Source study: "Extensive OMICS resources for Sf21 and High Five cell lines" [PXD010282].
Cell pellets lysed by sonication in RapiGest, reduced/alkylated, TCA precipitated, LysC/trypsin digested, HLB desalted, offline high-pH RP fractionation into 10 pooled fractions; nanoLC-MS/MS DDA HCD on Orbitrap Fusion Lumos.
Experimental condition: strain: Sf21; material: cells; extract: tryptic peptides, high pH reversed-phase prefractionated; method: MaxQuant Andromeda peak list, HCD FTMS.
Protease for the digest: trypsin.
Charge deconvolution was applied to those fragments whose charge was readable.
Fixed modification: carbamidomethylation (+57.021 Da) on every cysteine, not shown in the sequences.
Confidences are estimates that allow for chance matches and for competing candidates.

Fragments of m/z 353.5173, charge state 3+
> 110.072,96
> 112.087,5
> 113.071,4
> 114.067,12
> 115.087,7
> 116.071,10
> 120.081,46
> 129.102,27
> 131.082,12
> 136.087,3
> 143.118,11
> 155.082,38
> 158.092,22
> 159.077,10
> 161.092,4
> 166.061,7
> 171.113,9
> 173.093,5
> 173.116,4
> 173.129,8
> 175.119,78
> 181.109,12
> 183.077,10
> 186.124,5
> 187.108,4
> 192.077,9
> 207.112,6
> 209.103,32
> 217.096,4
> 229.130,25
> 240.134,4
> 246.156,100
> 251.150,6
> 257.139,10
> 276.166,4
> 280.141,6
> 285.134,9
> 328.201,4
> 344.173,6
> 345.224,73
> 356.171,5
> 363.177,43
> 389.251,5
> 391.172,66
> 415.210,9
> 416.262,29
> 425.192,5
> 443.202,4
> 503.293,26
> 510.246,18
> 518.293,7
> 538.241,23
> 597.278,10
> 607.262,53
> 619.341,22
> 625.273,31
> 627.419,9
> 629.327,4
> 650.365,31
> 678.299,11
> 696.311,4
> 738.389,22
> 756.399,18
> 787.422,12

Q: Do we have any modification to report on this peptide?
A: Negative.

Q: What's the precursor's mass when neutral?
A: A neutral mass of 1057.530 Da follows from (m/z − 1.00728) × 3.

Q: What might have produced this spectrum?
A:
#1 EAAHFSAVAR - 99%

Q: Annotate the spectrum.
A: 175.119 -> y1 | 246.156 -> y2 | 345.224 -> y3 | 173.116 -> y3++ | 416.262 -> y4 | 503.293 -> y5 | 650.365 -> y6 | 787.422 -> y7 | 158.092 -> y1-NH3 | 229.130 -> y2-NH3 | 328.201 -> y3-NH3 | 183.077 -> b2-H2O | 391.172 -> b4-H2O | 538.241 -> b5-H2O | 625.273 -> b6-H2O | 696.311 -> b7-H2O | 173.093 -> a2 | 131.082 -> internal SA-CO | 143.118 -> internal AV-CO | 159.077 -> internal SA | 171.113 -> internal AV | 181.109 -> internal AH-CO | 209.103 -> internal AH | 257.139 -> internal HF-CO | 280.141 -> internal AAH | 285.134 -> internal HF | 356.171 -> internal AHF | 443.202 -> internal AHFS | 110.072 -> immonium H | 112.087 -> immonium R-NH3 | 120.081 -> immonium F

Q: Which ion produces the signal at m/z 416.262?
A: The peak at m/z 416.262 belongs to y4, i.e. the last 4 residues (AVAR), charge 1+.